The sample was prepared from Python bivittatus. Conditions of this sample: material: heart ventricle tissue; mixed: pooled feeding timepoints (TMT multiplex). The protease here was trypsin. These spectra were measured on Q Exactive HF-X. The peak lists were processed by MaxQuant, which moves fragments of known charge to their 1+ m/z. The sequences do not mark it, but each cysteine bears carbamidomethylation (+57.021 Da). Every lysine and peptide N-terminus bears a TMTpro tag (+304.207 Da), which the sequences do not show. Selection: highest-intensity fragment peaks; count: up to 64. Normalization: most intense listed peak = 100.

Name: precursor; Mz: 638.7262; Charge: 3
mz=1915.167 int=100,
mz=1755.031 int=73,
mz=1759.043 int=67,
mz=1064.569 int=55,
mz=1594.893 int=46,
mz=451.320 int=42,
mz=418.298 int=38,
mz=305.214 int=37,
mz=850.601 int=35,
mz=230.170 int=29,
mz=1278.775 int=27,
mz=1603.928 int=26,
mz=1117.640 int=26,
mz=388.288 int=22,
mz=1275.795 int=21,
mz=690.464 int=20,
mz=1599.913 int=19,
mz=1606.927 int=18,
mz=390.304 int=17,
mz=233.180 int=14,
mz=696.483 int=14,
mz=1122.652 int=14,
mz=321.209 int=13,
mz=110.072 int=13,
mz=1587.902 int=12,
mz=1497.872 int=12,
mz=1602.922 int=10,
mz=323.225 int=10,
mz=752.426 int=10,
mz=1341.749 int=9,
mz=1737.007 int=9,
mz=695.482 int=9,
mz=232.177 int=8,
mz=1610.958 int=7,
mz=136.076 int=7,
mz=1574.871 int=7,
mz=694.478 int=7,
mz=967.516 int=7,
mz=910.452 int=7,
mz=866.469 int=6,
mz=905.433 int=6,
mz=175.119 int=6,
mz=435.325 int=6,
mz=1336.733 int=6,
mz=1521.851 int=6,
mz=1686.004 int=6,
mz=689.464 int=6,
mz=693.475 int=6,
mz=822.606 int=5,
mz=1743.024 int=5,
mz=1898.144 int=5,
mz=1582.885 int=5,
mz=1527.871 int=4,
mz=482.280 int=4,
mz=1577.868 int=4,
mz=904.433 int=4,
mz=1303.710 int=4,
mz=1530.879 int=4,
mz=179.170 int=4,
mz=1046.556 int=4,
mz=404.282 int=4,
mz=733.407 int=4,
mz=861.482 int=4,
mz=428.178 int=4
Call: LKPTNDWK
Chance of being right: 99%
Chemical formula: C70[13C]21H147N15[15N]6O22
Theoretical neutral mass: 1913.1556 Da
Explained intensity: 25%
Backbone bonds with an ion: 6 of 7
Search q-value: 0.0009
Source protein: Cytochrome c oxidase subunit 4 (LOC103060447, A0A9F2KVP4)
Position in protein: 95-102
Organism: Python bivittatus
Precursor neutral mass: 1913.157 Da
Stretches of unproven order: D6-W7
Marked peaks: 305.214 tag ion; 390.304 a1; 418.298 b1; 428.178 int PTND; 451.320 y1; 752.426 y3; 822.606 a2; 850.601 b2; 866.469 y4; 967.516 y5; 1046.556 y6-H2O; 1064.569 y6